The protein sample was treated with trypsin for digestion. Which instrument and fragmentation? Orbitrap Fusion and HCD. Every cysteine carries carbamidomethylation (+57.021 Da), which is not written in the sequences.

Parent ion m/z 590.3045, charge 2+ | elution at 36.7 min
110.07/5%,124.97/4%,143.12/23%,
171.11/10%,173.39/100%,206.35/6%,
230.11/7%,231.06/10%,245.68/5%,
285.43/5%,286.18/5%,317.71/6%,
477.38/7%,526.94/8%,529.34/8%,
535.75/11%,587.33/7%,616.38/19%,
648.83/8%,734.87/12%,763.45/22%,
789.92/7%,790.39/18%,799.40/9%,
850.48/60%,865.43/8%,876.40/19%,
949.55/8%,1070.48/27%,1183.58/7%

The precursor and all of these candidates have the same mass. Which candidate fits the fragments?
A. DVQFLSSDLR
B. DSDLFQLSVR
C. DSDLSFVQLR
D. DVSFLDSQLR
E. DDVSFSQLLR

DDVSFSQLLR (E). A count of matched b and y ions gives 0 for A, 0 for B, 0 for C, 0 for D and 6 for E.

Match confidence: 99%
Peak assignments:
ion	m/z
b2	231.06
y4	529.34
y5	616.38
y6	763.45
y7	850.48
y8	949.55